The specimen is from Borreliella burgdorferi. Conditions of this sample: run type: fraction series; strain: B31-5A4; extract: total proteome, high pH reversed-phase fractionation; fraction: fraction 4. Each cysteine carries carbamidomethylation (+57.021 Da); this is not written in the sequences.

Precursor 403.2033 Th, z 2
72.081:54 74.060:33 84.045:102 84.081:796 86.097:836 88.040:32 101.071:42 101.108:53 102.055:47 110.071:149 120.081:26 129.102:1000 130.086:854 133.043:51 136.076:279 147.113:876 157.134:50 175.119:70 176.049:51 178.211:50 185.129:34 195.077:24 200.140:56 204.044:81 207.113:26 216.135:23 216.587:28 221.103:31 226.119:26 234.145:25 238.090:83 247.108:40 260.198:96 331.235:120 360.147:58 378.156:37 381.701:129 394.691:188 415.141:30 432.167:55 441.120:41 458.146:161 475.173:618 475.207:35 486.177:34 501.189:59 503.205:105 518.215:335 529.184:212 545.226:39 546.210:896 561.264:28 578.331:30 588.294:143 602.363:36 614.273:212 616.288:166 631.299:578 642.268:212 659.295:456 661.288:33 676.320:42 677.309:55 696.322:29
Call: TEN(+0.98)EALK
Est. probability: 70%
Other candidates: TENEALK as its M+1 isotope (confidence 5%)
Precursor neutral mass: 804.392 Da
Assignments (best match):
72.081:54 [unknown] 74.060:33 [a_1] 84.045:102 [imm E-H2O] 84.081:796 [imm K-NH3] 86.097:836 [imm L/I] 88.040:32 [unknown] 101.071:42 [unknown] 101.108:53 [imm K] 102.055:47 [imm E] 110.071:149 [unknown] 120.081:26 [unknown] 129.102:1000 [y_1-H2O] 130.086:854 [y_1-NH3] 133.043:51 [unknown] 136.076:279 [unknown] 147.113:876 [y_1] 157.134:50 [internal AL-CO] 175.119:70 [unknown] 176.049:51 [unknown] 178.211:50 [unknown] 185.129:34 [internal AL] 195.077:24 [unknown] 200.140:56 [unknown] 204.044:81 [unknown] 207.113:26 [unknown] 216.135:23 [unknown] 216.587:28 [unknown] 221.103:31 [unknown] 226.119:26 [unknown] 234.145:25 [unknown] 238.090:83 [unknown] 247.108:40 [unknown] 260.198:96 [y_2] 331.235:120 [y_3] 360.147:58 [unknown] 378.156:37 [unknown] 381.701:129 [unknown] 394.691:188 [precursor-NH3++] 415.141:30 [unknown] 432.167:55 [unknown] 441.120:41 [unknown] 458.146:161 [b_4-NH3] 475.173:618 [b_4] 475.207:35 [unknown] 486.177:34 [unknown] 501.189:59 [unknown] 503.205:105 [unknown] 518.215:335 [a_5] 529.184:212 [b_5-NH3] 545.226:39 [unknown] 546.210:896 [b_5] 561.264:28 [unknown] 578.331:30 [unknown] 588.294:143 [unknown] 602.363:36 [unknown] 614.273:212 [unknown] 616.288:166 [unknown] 631.299:578 [a_6] 642.268:212 [b_6-NH3] 659.295:456 [b_6] 661.288:33 [unknown] 676.320:42 [unknown] 677.309:55 [unknown] 696.322:29 [unknown]